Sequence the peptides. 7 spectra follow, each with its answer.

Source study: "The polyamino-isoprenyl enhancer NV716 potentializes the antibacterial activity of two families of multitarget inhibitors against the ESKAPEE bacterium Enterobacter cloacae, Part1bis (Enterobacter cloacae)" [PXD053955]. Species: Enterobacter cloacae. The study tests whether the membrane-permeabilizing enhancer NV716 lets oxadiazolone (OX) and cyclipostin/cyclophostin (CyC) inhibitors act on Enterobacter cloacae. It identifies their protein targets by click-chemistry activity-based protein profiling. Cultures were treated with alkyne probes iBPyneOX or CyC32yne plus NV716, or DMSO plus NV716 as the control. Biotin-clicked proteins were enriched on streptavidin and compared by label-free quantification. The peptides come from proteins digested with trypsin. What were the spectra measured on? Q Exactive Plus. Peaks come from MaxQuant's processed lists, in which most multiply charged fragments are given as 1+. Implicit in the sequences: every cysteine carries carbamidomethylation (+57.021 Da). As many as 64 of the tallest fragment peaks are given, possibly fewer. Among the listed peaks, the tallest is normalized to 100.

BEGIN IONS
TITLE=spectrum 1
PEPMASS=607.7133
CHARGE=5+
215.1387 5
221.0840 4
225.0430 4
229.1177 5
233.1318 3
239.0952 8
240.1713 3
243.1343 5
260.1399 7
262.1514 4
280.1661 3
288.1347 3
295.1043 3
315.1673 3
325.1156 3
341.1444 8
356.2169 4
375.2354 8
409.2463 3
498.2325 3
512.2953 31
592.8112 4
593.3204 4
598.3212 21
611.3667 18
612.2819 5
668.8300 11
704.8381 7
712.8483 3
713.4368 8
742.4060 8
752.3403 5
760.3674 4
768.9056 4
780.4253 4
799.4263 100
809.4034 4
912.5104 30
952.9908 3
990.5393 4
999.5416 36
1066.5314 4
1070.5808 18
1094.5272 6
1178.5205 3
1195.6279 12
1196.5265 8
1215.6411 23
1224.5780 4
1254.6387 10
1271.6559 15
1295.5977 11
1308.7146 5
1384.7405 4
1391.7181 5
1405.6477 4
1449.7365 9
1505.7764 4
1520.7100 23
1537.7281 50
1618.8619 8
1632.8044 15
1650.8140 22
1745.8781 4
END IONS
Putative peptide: NSLDGVSDRDHVLELLSNASIGMVHLSR
Reliability: confident, 99%
Also possible: none
Intensity explained: 67%
Source protein: Argininosuccinate lyase (argH, A0A7H8UBJ1)
Peak labels: y2 (262.1514), y3 (375.2354), y4 (512.2953), y5 (611.3667), y6 (742.4060), y7 (799.4263), y8 (912.5104), y9 (999.5416), y10 (1070.5808), y11++ (592.8112), y12 (1271.6559), y13 (1384.7405), b3 (315.1673), b11 (1196.5265), b12 (1295.5977), b14 (1537.7281), b15 (1650.8140), y12-NH3 (1254.6387), b11-H2O (1178.5205), b14-NH3 (1520.7100), b14-H2O++ (760.3674), b15-H2O (1632.8044), b16-H2O (1745.8781), int LE-CO (215.1387), int LD (229.1177), int LE (243.1343), int LEL (356.2169)

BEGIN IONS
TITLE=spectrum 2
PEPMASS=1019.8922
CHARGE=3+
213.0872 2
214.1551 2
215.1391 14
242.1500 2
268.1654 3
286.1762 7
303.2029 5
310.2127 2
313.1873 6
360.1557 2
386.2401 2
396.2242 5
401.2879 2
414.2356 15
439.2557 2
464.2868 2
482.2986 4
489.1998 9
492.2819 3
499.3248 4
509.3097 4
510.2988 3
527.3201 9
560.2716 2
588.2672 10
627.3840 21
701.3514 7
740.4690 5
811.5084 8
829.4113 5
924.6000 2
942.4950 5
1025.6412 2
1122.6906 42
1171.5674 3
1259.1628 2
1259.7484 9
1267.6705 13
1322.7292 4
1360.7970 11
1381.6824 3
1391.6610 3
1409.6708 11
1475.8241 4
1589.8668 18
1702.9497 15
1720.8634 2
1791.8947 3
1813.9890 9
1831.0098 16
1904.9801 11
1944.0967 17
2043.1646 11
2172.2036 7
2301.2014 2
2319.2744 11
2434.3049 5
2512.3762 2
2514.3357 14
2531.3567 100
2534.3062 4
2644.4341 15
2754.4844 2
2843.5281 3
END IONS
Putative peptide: TLAQLPDFEVIQLNDTHPTIAIPELLR
Reliability: confident, 99%
Also possible: none
Intensity explained: 84%
Source protein: Alpha-1,4 glucan phosphorylase (malP, A0A7H8UC67)
Peak labels: y3 (401.2879), y5 (627.3840), y6 (740.4690), y7 (811.5084), y9 (1025.6412), y10 (1122.6906), y11 (1259.7484), y12 (1360.7970), y13 (1475.8241), y14 (1589.8668), y15 (1702.9497), y16 (1831.0098), y17 (1944.0967), y18 (2043.1646), y19 (2172.2036), y20 (2319.2744), y21 (2434.3049), y22 (2531.3567), y23 (2644.4341), y23++ (1322.7292), y25 (2843.5281), b2 (215.1391), b3 (286.1762), b4 (414.2356), b5 (527.3201), y16-NH3 (1813.9890), y22-NH3 (2514.3357), y24-H2O (2754.4844), b3-H2O (268.1654), b4-H2O (396.2242), b5-H2O (509.3097), b5-NH3 (510.2988), a4 (386.2401), a5 (499.3248), int PD (213.0872), int QL-CO (214.1551), int QL (242.1500), int LAQ (313.1873), int PDF (360.1557), int PDFE (489.1998), int PDFEV (588.2672), int PDFEVI (701.3514)

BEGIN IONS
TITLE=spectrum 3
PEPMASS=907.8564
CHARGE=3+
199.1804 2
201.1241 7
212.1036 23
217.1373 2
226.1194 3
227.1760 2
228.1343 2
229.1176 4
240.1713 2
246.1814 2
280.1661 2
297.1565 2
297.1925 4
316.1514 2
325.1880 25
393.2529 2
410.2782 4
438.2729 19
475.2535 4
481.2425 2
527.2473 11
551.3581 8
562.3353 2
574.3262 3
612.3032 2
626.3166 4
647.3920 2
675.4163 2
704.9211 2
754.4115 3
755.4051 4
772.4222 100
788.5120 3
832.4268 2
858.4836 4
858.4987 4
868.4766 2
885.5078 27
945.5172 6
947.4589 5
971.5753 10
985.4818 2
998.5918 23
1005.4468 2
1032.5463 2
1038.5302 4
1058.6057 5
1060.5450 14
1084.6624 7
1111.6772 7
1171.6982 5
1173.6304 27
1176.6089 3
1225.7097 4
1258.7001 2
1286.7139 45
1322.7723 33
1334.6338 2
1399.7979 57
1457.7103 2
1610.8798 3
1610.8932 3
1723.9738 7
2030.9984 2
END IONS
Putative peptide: DISPQAPTHILIIPNILIPTVNDVK
Reliability: confident, 99%
Also possible: none
Intensity explained: 84%
Peak labels: y2 (246.1814), y4 (475.2535), y5 (574.3262), y7 (772.4222), y8 (885.5078), y9 (998.5918), y10 (1111.6772), y11 (1225.7097), y12 (1322.7723), b2 (229.1176), b3 (316.1514), b6 (612.3032), b9 (947.4589), b10 (1060.5450), b11 (1173.6304), b12 (1286.7139), b13 (1399.7979), b15 (1610.8932), b16 (1723.9738), y7-H2O (754.4115), y8-NH3 (868.4766), a2 (201.1241), a10 (1032.5463), int IL-CO (199.1804), int PN (212.1036), int PQ (226.1194), int IL (227.1760), int NI (228.1343), int PQA (297.1565), int IPN (325.1880), int IIPN (438.2729), int PTVND (527.2473), int PNILI (551.3581), int PTHIL (562.3353), int PTVNDV (626.3166), int PTHILI (675.4163)

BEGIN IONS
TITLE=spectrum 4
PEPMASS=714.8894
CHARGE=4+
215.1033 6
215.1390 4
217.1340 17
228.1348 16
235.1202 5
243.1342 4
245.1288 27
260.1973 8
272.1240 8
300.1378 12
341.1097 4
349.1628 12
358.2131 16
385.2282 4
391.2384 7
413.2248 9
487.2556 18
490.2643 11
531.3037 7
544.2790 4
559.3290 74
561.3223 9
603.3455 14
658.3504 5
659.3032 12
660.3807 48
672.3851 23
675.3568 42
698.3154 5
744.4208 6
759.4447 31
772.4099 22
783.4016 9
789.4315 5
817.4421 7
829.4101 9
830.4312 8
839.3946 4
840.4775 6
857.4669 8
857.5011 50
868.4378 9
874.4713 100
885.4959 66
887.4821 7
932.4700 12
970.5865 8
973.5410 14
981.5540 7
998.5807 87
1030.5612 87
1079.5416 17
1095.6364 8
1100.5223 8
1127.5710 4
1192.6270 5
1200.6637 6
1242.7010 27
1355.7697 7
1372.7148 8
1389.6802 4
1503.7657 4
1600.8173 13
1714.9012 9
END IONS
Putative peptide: INVPHNPIIPFIEGDGIGVDVTPAMLK
Reliability: confident, 99%
Also possible: none
Intensity explained: 81%
Peak labels: y2 (260.1973), y3 (391.2384), y5 (559.3290), y6 (660.3807), y7 (759.4447), y8 (874.4713), y9 (973.5410), y10 (1030.5612), y12 (1200.6637), y13++ (658.3504), y14 (1372.7148), b2 (228.1348), b6 (675.3568), b7 (772.4099), b8 (885.4959), b9 (998.5807), b10 (1095.6364), b11 (1242.7010), b9-NH3 (981.5540), a7 (744.4208), a8 (857.5011), a9 (970.5865), int VD (215.1033), int IE-CO (215.1390), int PF-CO (217.1340), int PH (235.1202), int IE (243.1342), int PF (245.1288), int GVD (272.1240), int PAM (300.1378), int PHN (349.1628), int IPF (358.2131), int PAML (413.2248), int PFIE (487.2556), int PFIEG (544.2790), int PFIEGD (659.3032), int PHNPII (672.3851)

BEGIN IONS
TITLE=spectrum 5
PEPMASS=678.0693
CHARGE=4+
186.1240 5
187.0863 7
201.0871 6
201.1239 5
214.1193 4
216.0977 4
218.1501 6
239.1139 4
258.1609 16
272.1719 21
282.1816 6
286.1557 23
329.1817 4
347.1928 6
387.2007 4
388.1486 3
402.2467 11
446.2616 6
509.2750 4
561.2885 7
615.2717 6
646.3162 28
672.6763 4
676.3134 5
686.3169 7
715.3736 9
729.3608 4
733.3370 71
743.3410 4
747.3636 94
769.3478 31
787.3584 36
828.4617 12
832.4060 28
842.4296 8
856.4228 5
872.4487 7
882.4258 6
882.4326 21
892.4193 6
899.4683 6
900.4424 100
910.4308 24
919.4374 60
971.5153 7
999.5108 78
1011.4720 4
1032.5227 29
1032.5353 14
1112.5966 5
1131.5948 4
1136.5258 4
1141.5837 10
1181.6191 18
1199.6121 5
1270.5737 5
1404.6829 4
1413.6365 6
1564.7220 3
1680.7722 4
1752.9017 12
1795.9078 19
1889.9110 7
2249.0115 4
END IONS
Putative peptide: VWTGGGDEAALAHGVYNTYTEDNLR
Reliability: probable, 90%
Also possible: none
Intensity explained: 24%
Peak labels: y3 (402.2467), y5 (646.3162), y6 (747.3636), y7 (910.4308), y8 (1011.4720), b2 (286.1557), b3 (387.2007), y7-H2O (892.4193), y10-H2O (1270.5737), y17-H2O (1889.9110), y21-NH3 (2249.0115), b17-H2O (1680.7722), a2 (258.1609), int TGG (216.0977)

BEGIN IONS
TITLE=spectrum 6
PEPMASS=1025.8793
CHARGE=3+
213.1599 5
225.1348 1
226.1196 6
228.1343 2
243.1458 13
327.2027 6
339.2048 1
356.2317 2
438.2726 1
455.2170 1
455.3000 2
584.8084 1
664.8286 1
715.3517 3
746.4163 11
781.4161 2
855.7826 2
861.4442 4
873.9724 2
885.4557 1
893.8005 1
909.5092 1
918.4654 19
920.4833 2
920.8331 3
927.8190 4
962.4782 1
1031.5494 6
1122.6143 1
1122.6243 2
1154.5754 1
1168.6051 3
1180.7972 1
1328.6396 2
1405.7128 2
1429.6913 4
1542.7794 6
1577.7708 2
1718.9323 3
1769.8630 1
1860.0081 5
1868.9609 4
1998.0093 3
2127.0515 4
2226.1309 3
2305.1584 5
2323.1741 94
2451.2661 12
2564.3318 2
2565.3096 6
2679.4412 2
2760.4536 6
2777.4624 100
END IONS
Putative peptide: VLNKPVEEVNIITCHLGNGGSVSAIRNGK
Reliability: probable, 90%
Also possible: none
Intensity explained: 6%
Source protein: Acetate kinase (ackA, A0ABD0BSG2)
Peak labels: b2 (213.1599), b3 (327.2027), b4 (455.3000), b8 (909.5092), b10 (1122.6143), b15++ (873.9724), b16 (1860.0081), b4-NH3 (438.2726)

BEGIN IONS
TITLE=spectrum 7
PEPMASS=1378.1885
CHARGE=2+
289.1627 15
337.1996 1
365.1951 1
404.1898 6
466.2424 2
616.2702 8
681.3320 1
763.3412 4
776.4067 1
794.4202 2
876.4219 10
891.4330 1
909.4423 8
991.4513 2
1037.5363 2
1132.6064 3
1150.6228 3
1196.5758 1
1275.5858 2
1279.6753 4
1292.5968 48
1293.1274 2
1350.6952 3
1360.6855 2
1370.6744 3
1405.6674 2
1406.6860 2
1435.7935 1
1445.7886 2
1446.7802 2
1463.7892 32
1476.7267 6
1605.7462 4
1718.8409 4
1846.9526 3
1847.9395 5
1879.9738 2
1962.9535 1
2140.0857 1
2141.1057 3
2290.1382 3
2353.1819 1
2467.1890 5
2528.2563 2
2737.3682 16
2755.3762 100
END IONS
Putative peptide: GLGHTGGTLDKLEAIPGFDIFPDDNR
Reliability: confident, 99%
Also possible: none
Intensity explained: 90%
Peak labels: y2 (289.1627), y3 (404.1898), y5 (616.2702), y6 (763.3412), y7 (876.4219), y8 (991.4513), y11 (1292.5968), y12 (1405.6674), y13 (1476.7267), y14 (1605.7462), y15 (1718.8409), y16 (1846.9526), y21 (2290.1382), y23 (2528.2563), y24++ (1293.1274), b4 (365.1951), b5 (466.2424), b8 (681.3320), b9 (794.4202), b10 (909.4423), b11 (1037.5363), b12 (1150.6228), b13 (1279.6753), b14 (1350.6952), b15 (1463.7892), b19 (1879.9738), b21 (2140.0857), b24 (2467.1890), y11-NH3 (1275.5858), b9-H2O (776.4067), b10-H2O (891.4330), b12-H2O (1132.6064), b15-H2O (1445.7886), b15-NH3 (1446.7802), a4 (337.1996), a15 (1435.7935), precursor (2755.3762)